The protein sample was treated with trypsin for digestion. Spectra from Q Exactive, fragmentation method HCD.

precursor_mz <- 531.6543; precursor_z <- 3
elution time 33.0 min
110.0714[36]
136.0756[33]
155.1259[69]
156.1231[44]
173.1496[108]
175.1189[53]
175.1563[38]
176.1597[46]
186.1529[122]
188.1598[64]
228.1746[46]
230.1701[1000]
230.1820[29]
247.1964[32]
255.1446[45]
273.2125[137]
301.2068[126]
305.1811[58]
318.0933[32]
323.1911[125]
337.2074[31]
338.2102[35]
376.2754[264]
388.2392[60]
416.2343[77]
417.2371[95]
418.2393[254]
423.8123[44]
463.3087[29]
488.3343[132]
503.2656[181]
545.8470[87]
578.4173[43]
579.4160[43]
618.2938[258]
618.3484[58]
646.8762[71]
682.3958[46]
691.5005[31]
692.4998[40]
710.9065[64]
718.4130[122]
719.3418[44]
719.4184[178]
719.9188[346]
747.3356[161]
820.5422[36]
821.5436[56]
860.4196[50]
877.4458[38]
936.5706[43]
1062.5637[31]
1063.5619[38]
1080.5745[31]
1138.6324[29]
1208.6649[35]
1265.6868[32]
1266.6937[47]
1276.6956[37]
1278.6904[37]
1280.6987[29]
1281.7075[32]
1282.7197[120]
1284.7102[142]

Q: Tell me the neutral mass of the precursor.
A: 1591.941 Da, where the mass equals 3 times (m/z − 1.00728).

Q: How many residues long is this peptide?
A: Length: 8 residues.

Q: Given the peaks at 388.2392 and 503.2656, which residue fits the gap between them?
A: The observed gap, 115.0264, agrees with the residue mass of aspartate (D), 115.0269.

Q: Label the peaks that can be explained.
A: y1 (376.2754), y3^2 (423.8123), y4^2 (488.3343), y5^2 (545.8470), y7^2 (646.8762), b1 (301.2068), b2 (388.2392), b3 (503.2656), b4 (618.2938), b5 (747.3356), b6 (860.4196), a1 (273.2125), a5 (719.3418), internal SDD (318.0933), whole tag (230.1701)

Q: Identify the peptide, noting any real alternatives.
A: (+229.16)-ASDDELK(+229.16)K(+229.16) - 0.99

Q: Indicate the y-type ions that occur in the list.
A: y1, y3, y4, y5 and y7.